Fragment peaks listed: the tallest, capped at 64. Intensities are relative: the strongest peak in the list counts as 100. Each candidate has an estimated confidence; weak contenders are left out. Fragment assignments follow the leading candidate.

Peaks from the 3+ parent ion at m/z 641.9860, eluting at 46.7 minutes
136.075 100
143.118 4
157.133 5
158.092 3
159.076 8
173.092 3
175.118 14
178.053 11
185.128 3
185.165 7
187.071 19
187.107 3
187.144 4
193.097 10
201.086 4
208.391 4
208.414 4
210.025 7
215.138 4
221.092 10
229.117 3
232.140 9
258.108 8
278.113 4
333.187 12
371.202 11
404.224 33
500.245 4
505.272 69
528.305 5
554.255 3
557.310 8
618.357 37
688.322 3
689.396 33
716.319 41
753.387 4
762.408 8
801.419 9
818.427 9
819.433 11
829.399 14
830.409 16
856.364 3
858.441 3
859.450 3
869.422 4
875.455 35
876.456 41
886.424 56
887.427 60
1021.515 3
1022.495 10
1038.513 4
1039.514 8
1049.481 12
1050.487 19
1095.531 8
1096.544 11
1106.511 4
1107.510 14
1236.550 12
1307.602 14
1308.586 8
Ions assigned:
136.075,imm Y
157.133,internal-AL-CO
158.092,y1-NH3
159.076,internal-TG
173.092,internal-TA
175.118,y1
185.128,internal-AL
187.071,internal-GE
187.144,internal-LT-CO
193.097,internal-GY-CO
201.086,internal-EA
215.138,internal-LT
221.092,internal-GY
232.140,y2
258.108,internal-GEA
278.113,internal-GYG
333.187,y3
371.202,b3
404.224,y4
500.245,b4
505.272,y5
618.357,y6
688.322,a6
689.396,y7
716.319,b6
801.419,y8-NH3
818.427,y8
829.399,b7
858.441,y9-NH3
859.450,y9-NH3 isotope
875.455,y9
886.424,b8
887.427,b8 isotope
1038.513,y10
1049.481,b9
1095.531,y11
1106.511,b10
Sequences that fit: {"RVDESELGYGEALTATGR": 0.99}
Elemental formula: C80H130N24O31
Precursor mass error: +1.4 ppm
Matched intensity: 73%
Backbone bonds with an ion: 14 of 17
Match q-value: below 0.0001
Protein match: DUF5130 domain-containing protein (RAM_34985, A0A9R0P3B1)
Protein positions: 9-26
Order not shown by the fragments: R1-D3, S5-E6

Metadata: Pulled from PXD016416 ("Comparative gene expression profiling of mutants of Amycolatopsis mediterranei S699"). In terms of species, the sample is from Amycolatopsis mediterranei S699. Experimental condition: material: cells. Proteins were proteolysed with trypsin. Run on Q Exactive.